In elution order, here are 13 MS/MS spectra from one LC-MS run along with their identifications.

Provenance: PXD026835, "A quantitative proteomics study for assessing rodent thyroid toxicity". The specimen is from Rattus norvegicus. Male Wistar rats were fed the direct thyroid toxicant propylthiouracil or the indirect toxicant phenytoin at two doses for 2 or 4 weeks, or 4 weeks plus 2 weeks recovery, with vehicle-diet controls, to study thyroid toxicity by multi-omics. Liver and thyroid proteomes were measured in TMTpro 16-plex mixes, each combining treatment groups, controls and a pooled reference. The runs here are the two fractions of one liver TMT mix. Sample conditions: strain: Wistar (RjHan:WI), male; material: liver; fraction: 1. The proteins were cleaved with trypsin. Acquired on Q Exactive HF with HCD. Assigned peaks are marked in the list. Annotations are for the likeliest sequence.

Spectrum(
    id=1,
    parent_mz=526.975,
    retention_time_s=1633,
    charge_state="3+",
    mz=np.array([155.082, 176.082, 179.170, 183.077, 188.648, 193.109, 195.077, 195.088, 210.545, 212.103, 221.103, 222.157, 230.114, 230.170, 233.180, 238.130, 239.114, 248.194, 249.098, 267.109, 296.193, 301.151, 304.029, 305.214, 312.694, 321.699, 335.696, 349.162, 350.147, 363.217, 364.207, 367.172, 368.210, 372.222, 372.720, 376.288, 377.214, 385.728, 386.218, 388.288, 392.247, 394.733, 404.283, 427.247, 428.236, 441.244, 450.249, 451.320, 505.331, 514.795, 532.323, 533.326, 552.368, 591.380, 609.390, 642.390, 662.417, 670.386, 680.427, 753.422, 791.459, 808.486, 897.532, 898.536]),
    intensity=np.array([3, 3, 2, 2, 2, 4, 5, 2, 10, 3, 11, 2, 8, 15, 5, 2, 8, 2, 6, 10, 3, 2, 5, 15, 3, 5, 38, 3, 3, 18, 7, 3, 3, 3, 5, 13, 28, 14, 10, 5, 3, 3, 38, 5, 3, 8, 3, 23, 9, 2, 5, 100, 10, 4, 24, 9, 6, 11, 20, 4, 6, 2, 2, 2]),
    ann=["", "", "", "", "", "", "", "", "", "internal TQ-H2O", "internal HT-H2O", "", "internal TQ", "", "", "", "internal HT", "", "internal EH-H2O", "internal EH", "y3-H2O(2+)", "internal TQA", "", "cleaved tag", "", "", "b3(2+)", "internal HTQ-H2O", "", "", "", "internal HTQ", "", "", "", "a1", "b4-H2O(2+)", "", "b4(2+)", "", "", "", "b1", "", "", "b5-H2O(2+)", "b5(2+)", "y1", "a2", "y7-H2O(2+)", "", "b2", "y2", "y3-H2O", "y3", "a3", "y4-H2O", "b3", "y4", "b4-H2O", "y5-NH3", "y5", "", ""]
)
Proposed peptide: [TMTpro]-VEHTQAGTK[TMTpro] (99%)
Intensity explained: 74%; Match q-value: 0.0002

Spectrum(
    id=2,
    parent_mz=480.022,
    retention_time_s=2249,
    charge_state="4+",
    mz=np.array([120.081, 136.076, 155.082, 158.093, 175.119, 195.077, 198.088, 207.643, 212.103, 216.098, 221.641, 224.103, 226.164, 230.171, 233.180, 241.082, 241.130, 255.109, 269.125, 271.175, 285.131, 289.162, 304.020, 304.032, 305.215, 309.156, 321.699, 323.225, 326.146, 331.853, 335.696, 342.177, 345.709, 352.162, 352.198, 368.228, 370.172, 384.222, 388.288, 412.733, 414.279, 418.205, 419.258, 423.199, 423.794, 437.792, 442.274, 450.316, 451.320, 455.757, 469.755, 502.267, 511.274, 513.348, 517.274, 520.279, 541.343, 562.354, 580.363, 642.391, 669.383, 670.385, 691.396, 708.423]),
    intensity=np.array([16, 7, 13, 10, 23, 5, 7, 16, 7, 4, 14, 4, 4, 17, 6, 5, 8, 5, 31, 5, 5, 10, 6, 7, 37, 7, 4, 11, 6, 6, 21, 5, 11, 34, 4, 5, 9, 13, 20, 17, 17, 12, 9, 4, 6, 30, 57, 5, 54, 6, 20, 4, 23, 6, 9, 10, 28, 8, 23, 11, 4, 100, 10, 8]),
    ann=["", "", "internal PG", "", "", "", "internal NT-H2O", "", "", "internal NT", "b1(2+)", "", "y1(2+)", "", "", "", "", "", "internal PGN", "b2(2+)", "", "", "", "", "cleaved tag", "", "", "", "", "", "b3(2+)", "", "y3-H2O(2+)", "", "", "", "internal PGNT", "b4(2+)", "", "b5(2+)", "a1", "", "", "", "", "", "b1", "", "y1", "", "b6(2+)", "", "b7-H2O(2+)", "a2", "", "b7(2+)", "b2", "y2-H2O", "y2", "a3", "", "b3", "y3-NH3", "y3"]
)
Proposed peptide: [TMTpro]-HVEPGNTAVQEK[TMTpro] (99%)
Intensity explained: 62%; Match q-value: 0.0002

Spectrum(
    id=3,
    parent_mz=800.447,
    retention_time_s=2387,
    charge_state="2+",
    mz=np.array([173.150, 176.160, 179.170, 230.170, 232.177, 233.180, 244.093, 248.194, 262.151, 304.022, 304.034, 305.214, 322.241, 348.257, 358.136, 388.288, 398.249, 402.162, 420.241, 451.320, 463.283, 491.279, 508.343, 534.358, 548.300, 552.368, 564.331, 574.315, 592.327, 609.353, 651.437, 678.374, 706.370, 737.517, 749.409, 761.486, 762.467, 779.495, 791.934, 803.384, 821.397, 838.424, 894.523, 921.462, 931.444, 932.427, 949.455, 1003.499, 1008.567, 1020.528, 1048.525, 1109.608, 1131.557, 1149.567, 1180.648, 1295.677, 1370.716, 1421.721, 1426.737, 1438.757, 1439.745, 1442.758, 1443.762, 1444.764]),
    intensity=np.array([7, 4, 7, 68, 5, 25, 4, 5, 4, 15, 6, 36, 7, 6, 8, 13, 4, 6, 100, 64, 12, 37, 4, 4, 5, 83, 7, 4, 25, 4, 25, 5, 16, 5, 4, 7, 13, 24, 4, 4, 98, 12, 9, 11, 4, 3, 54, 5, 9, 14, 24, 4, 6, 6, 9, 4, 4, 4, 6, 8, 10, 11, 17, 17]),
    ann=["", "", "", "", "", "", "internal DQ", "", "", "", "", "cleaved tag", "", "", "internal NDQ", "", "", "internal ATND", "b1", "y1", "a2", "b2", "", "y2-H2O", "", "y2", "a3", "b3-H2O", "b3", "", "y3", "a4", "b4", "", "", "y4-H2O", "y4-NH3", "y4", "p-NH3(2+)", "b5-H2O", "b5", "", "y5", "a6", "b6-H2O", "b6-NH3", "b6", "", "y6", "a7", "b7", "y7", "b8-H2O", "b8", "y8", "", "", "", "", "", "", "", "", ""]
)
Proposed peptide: [TMTpro]-DATNDQVTK[TMTpro] (99%)
Intensity explained: 72%; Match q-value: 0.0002

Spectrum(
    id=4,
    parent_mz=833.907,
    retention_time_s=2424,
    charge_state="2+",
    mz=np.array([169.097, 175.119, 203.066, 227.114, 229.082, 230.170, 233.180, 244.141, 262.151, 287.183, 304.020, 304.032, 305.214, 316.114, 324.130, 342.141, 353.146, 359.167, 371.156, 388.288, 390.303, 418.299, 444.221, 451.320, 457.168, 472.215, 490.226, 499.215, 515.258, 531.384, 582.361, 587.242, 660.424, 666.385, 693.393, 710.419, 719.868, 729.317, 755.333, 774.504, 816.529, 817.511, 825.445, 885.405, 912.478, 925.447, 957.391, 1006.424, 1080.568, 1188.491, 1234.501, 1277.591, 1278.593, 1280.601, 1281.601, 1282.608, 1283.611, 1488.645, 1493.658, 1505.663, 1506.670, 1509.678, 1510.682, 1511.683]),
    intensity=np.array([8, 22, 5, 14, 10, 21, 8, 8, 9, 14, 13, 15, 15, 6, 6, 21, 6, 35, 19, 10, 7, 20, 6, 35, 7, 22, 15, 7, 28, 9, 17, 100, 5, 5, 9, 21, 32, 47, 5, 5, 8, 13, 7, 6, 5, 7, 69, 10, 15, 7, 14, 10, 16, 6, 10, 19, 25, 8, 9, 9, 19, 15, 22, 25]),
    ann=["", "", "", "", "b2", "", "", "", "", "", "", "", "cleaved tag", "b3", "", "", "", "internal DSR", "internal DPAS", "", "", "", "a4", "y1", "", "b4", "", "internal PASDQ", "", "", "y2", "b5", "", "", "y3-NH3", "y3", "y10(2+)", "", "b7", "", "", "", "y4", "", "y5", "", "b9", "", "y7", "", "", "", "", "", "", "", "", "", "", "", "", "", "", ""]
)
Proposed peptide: [Acetyl]-ADSRDPASDQMK[TMTpro] (99%)
Intensity explained: 43%; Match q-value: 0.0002

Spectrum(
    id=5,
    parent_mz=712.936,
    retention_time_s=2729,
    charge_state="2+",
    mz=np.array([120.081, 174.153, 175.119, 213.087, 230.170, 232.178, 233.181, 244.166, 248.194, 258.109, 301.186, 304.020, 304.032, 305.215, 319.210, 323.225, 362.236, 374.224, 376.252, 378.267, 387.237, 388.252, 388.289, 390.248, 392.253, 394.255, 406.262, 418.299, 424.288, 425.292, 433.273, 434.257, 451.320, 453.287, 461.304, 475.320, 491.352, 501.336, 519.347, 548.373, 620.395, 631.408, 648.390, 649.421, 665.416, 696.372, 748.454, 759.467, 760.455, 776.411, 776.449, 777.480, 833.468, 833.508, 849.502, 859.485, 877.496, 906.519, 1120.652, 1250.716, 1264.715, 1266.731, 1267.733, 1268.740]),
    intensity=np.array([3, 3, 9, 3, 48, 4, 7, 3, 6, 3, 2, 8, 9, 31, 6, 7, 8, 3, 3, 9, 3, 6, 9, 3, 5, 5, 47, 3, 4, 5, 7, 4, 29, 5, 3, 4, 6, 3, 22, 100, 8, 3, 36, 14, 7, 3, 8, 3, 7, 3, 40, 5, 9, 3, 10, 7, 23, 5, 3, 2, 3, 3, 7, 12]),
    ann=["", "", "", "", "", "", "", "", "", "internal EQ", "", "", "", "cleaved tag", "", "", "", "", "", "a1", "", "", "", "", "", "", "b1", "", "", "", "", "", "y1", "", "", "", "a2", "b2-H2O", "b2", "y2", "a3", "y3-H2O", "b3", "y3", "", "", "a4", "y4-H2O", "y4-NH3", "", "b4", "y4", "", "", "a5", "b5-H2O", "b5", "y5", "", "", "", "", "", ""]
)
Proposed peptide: [TMTpro]-TLEQTPK[TMTpro] (99%)
Intensity explained: 62%; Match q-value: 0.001

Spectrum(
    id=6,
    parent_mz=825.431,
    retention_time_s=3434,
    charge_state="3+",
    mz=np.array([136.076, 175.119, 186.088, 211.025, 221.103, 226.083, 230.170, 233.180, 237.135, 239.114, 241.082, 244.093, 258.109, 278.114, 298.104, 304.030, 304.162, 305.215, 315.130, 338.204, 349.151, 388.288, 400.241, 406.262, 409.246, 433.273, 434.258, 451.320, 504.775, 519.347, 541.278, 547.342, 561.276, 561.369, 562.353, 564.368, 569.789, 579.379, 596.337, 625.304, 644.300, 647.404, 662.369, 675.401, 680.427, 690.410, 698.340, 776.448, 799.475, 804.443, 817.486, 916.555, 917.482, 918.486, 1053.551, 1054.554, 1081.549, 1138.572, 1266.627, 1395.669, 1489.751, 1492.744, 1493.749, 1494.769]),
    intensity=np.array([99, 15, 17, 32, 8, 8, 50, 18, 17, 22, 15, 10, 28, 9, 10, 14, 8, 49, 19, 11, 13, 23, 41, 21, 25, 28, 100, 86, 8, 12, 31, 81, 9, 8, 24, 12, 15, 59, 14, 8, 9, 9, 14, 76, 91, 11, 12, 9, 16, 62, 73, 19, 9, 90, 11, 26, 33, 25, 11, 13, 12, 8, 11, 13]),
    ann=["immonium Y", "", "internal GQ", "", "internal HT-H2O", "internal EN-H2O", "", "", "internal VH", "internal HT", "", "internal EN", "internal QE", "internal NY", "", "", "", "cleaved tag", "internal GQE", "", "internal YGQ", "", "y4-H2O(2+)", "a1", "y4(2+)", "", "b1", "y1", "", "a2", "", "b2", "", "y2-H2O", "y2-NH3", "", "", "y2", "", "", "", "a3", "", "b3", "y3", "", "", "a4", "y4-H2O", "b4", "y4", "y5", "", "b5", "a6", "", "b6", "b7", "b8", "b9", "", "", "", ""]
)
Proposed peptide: [TMTpro]-EIQENYGQEYVHTQK[TMTpro] (99%)
Intensity explained: 74%; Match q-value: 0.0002

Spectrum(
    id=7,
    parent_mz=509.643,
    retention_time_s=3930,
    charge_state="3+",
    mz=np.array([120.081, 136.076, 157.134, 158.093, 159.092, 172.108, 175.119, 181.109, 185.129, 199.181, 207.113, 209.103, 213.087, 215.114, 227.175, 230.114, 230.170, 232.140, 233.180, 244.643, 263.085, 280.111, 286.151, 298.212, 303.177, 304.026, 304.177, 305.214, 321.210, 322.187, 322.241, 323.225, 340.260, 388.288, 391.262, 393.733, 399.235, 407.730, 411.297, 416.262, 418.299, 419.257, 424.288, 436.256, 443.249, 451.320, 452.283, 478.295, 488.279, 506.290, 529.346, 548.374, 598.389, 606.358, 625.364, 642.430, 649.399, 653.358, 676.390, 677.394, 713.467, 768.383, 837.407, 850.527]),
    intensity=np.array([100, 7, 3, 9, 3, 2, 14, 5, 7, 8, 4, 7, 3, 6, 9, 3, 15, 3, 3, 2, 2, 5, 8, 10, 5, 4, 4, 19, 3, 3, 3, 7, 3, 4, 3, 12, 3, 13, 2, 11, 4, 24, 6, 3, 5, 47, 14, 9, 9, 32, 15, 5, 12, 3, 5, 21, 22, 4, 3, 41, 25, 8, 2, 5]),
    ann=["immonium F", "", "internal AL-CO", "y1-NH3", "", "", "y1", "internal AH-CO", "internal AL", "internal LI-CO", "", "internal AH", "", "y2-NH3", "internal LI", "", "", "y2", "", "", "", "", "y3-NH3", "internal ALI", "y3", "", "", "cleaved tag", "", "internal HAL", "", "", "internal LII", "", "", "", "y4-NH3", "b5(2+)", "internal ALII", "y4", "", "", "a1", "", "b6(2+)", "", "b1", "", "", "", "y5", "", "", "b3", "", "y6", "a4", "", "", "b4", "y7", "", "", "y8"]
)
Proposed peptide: [TMTpro]-FGPAHALIIAGR (99%)
Intensity explained: 61%; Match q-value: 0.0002

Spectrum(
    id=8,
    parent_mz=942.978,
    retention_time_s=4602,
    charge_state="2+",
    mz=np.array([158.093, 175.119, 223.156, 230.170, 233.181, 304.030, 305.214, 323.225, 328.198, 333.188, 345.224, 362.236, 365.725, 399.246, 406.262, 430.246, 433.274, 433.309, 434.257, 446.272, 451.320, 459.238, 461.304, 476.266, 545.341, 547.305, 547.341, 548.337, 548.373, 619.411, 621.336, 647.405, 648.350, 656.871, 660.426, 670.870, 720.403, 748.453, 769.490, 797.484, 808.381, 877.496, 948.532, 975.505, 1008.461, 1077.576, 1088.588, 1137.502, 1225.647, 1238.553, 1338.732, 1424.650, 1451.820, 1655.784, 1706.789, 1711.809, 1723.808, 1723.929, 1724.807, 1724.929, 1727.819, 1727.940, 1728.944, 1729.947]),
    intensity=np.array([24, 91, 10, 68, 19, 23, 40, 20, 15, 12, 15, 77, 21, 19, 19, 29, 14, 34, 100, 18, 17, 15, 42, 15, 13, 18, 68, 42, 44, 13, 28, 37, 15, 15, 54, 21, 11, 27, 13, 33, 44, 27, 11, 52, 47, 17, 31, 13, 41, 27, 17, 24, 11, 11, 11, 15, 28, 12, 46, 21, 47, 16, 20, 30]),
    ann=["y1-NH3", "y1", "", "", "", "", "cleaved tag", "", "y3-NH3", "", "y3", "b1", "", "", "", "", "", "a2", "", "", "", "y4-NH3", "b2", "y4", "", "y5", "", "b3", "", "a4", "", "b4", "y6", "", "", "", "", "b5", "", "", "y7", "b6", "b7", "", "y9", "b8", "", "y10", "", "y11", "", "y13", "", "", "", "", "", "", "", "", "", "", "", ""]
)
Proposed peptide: [TMTpro]-GVSVTEAEC[Carbamidomethyl]TAMGLR (99%)
Intensity explained: 40%; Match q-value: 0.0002
Another precursor seems to contribute: [TMTpro]-ELLHLGC[Carbamidomethyl]NVVIASR, 2+, precursor 943.04. Ions: 333.188 [y3]; 446.272 [y4]; 545.341 [y5]; 547.341 [b2]; 660.426 [b3]; 797.484 [b4]; 975.505 [y9]; 1088.588 [y10]; 1225.647 [y11]; 1338.732 [y12]; 1451.820 [y13]

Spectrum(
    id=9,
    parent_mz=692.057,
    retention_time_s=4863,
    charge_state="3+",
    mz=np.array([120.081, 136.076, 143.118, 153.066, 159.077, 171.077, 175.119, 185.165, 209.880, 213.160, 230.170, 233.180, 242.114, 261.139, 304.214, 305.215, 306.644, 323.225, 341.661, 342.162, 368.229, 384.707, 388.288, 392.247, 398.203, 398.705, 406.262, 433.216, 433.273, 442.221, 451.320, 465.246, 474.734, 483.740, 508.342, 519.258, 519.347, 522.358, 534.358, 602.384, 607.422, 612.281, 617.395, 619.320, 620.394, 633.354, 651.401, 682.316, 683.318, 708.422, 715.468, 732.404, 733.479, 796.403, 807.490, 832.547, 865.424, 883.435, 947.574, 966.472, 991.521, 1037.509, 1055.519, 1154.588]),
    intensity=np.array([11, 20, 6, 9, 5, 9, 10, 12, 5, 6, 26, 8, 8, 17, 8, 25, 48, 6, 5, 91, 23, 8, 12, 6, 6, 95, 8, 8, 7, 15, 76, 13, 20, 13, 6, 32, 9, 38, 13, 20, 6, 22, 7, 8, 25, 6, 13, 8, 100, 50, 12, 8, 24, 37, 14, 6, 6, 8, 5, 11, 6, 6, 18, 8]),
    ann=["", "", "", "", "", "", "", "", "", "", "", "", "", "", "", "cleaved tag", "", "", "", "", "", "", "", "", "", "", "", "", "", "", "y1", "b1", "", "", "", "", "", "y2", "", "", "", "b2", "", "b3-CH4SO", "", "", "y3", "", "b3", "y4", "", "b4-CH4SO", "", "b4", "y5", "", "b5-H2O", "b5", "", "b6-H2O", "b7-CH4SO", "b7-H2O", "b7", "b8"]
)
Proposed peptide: [TMTpro]-C[Carbamidomethyl]M[Oxidation]ALSTAVLVGEAK[TMTpro] (99%)
Intensity explained: 40%; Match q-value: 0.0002

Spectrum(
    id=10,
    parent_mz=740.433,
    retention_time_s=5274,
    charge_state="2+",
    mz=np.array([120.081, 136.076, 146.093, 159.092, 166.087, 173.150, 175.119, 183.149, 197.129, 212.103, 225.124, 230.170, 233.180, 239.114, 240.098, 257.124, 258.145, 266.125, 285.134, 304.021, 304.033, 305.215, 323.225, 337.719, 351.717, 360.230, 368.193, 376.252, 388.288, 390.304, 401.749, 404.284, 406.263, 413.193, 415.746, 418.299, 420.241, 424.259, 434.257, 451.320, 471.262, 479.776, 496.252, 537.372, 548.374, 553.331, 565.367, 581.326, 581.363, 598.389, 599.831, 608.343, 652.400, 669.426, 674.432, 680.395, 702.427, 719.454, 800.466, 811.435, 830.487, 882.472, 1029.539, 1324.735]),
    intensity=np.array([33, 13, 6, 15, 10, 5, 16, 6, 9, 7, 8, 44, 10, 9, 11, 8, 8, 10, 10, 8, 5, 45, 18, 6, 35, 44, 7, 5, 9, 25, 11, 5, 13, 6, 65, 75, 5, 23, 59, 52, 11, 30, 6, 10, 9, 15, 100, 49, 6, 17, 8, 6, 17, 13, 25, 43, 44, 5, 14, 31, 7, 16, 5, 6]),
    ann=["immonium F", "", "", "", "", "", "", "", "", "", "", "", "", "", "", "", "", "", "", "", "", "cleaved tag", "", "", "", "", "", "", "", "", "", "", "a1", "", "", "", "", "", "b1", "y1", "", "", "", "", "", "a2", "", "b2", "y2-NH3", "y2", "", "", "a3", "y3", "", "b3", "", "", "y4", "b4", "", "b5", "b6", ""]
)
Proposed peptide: [TMTpro]-EFVMAFK[TMTpro] (99%)
Intensity explained: 34%; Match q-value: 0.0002

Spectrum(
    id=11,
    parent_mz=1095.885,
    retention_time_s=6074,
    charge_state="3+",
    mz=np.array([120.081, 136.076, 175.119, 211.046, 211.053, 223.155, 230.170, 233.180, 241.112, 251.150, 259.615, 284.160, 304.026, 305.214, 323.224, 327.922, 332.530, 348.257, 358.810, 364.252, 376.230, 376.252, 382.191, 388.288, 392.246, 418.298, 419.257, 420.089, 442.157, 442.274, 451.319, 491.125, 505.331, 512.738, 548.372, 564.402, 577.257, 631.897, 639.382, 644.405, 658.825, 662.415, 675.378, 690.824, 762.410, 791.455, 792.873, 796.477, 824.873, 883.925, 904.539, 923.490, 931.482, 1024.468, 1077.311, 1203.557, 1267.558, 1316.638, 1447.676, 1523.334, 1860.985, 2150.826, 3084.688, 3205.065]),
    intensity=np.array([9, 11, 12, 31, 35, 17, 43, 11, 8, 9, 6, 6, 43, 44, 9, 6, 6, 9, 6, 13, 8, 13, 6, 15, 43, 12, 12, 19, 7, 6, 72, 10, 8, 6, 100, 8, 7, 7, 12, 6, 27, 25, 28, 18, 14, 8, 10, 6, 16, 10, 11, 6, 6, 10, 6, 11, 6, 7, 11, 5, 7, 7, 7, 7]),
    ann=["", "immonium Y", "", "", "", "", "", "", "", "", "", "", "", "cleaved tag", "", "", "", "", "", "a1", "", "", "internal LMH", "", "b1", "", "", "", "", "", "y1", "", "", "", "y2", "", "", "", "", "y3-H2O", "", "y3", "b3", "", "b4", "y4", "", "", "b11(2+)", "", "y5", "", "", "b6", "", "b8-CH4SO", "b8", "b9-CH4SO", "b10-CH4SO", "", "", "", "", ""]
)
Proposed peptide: [TMTpro]-SPWSM[Oxidation]DENLMHISYEAGILENPK[TMTpro] (99%)
Intensity explained: 45%; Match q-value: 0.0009

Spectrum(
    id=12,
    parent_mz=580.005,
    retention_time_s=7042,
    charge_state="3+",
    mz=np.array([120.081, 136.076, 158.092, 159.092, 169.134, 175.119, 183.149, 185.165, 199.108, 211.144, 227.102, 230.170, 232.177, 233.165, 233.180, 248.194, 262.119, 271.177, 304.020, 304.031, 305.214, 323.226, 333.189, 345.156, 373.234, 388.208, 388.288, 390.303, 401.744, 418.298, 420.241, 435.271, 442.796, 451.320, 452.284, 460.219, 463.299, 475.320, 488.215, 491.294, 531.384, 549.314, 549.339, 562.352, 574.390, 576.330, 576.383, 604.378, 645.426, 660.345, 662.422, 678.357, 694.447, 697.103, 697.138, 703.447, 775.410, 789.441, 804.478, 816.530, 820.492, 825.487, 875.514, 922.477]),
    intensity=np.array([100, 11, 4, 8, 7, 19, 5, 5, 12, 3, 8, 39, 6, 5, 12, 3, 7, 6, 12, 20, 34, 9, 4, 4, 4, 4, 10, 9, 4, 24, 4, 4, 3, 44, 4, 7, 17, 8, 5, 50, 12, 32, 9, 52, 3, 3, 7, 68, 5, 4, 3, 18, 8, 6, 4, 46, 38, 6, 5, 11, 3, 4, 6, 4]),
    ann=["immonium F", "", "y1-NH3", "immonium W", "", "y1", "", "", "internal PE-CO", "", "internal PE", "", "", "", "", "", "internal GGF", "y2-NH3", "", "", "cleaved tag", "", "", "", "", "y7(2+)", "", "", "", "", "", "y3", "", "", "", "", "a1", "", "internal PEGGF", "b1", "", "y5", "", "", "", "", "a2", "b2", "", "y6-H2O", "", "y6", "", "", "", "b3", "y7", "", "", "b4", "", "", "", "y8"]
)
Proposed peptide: [TMTpro]-WIVLFPEGGFLR (99%)
Intensity explained: 56%; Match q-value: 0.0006

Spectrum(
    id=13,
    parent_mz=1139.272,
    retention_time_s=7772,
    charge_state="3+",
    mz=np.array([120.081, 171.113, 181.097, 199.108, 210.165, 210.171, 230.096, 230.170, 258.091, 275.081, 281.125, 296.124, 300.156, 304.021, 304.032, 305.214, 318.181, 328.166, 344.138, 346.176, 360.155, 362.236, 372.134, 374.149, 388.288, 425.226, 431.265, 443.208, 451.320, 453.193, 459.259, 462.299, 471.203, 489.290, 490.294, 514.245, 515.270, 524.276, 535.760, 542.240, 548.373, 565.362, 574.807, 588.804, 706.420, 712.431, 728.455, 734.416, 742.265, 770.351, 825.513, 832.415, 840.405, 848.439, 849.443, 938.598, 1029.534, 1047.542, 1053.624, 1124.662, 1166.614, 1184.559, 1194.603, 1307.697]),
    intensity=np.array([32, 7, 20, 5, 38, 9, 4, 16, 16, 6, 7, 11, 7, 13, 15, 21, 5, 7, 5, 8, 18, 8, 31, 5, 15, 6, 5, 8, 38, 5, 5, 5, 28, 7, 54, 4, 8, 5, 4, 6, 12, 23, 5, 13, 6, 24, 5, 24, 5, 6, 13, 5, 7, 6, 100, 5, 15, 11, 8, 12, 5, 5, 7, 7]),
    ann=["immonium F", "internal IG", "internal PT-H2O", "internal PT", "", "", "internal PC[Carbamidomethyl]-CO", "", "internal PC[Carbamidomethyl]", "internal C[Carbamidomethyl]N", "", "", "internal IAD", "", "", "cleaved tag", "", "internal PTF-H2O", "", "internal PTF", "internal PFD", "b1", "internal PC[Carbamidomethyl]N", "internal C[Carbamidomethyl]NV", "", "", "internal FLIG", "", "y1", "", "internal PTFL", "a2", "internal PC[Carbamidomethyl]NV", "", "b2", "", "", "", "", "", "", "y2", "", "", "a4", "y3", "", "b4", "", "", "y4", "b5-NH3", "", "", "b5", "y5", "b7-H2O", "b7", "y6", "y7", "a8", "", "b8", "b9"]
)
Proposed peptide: [TMTpro]-GQPFDPTFLIGC[Carbamidomethyl]APC[Carbamidomethyl]NVIADILFNK[TMTpro] (99%)
Intensity explained: 70%; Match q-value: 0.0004